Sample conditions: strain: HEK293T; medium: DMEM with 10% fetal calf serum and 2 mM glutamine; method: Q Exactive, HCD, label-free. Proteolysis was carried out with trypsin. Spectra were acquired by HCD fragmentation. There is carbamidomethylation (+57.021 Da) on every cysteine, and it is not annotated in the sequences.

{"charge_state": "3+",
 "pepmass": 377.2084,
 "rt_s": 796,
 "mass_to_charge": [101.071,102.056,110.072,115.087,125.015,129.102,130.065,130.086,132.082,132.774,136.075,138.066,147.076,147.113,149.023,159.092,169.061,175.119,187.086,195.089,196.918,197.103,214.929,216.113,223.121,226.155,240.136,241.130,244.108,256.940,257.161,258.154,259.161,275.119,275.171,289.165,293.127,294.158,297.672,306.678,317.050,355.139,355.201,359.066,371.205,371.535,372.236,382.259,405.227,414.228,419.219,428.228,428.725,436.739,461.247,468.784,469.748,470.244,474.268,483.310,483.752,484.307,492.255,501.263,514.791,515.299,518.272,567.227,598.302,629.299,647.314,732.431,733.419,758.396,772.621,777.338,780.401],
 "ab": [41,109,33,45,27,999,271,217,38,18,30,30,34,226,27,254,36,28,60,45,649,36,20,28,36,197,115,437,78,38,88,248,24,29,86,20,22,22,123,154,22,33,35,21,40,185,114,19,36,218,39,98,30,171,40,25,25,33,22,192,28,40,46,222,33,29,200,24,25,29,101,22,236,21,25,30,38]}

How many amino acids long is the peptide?
Length: 9 residues.

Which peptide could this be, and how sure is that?
1. TRPKEGWQK (99%)

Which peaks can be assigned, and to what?
147.113 -> y1; 275.171 -> y2; 461.247 -> y3; 518.272 -> y4; 647.314 -> y5; 436.739 -> y7++; 514.791 -> y8++; 258.154 -> b2; 483.310 -> b4; 306.678 -> b5++; 428.228 -> b7++; 492.255 -> b8++; 129.102 -> y1-H2O; 130.086 -> y1-NH3; 257.161 -> y2-H2O; 629.299 -> y5-H2O; 758.396 -> y6-NH3; 241.130 -> b2-NH3; 297.672 -> b5-H2O++; 419.219 -> b7-H2O++; 483.752 -> b8-NH3++; 371.205 -> precursor-H2O+++; 371.535 -> precursor-NH3+++; 355.201 -> int PKE; 382.259 -> int RPK; 598.302 -> int PKEGW; 101.071 -> Imm-Q; 102.056 -> Imm-E; 159.092 -> Imm-W

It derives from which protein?
DAZ-associated protein 1 (DAZAP1, Q96EP5), residues 95 to 103.

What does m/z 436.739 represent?
m/z 436.739 represents y7++, namely the last 7 residues (PKEGWQK), charge 2+.

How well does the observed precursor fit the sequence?
We calculate m/z 377.2086, so the error is -0.5 ppm.

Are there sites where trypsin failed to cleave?
1, namely after K4.